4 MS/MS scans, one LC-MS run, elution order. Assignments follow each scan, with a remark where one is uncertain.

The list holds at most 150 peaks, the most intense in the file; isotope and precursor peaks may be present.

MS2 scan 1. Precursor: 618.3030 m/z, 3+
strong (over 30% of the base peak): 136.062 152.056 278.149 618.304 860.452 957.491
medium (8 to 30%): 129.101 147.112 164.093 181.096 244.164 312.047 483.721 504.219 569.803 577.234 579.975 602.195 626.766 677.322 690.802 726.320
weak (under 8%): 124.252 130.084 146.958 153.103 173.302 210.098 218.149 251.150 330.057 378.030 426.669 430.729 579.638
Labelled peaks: 147.112: y1 | 218.149: y2 | 569.803: y11²⁺ | 602.195: b4 | 426.669: b6²⁺ | 577.234: b9²⁺ | 626.766: b10²⁺ | 690.802: b11²⁺ | 726.320: b12²⁺ | 129.101: y1-H2O | 130.084: y1-NH3 | 504.219: b4-H3PO4 | 677.322: b12-H3PO4²⁺ | 618.304: precursor³⁺
Best hit: YRS(+79.97)DIHTEAVQAALAK
Est. probability: 50%
Lower-ranked matches: Y(+79.97)RSDIHTEAVQAALAK [50%]
These differ only in where the modification sits.
Organism: Homo sapiens
Neutral mass: 1851.887 Da

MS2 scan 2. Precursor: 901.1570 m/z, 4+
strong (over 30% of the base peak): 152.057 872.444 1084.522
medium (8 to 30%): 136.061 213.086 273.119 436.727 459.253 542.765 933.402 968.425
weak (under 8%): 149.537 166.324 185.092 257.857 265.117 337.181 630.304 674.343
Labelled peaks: 459.253: y5 | 674.343: y7 | 872.444: y9 | 436.727: y9²⁺ | 1084.522: y11 | 542.765: y11²⁺ | 265.117: b2 | 968.425: b18-H3PO4²⁺ | 185.092: internal PS | 213.086: internal PD | 273.119: internal SGQ
Best hit: YTLENKEEGS(+79.97)LSDTEADAVSGQLPDPTTNPSAGK
Est. probability: 20%
Lower-ranked matches: YTLENKEEGSLS(+79.97)DTEADAVSGQLPDPTTNPSAGK [20%]; YTLENKEEGSLSDT(+79.97)EADAVSGQLPDPTTNPSAGK [10%]; YT(+79.97)LENKEEGSLSDTEADAVSGQLPDPTTNPSAGK [5%]
These differ only in where the modification sits.
Neutral mass: 3600.599 Da

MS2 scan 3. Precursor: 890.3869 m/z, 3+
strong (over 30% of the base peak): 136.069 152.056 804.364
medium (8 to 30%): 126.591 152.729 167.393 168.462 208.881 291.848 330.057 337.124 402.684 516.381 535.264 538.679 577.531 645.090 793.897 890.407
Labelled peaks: 535.264: y4 | 804.364: y7 | 402.684: y7²⁺
Best hit: SESGGLGVSM(+15.99)VEYVLSSS(+79.97)PGDSC(+57.02)LR
Est. probability: 20%
Lower-ranked matches: SESGGLGVSM(+15.99)VEYVLS(+79.97)SSPGDSC(+57.02)LR [20%]; SESGGLGVSM(+15.99)VEYVLSS(+79.97)SPGDSC(+57.02)LR [5%]
These differ only in where the modification sits.
Neutral mass: 2668.139 Da

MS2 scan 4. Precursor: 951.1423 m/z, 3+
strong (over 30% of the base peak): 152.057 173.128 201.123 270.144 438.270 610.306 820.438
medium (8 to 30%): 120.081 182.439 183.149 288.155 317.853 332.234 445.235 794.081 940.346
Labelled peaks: 610.306: y6 | 820.438: y8 | 201.123: b2 | 288.155: b3 | 445.235: y9-H3PO4²⁺ | 270.144: b3-H2O | 173.128: a2 | 438.270: internal PILN | 120.081: immonium F
Best hit: SLSFPILNPALSQPSQPSS(+79.97)PLPGSHGR
Est. probability: 50%
Neutral mass: 2850.405 Da

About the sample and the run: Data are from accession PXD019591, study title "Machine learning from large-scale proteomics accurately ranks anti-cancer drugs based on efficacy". The sample was sourced from Homo sapiens. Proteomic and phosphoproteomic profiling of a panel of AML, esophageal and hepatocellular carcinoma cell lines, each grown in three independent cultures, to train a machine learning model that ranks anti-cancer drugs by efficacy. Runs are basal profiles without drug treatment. Sample details: material: cancer cell line. Peptides were generated by digestion with trypsin. MS/MS acquired on Q Exactive Plus.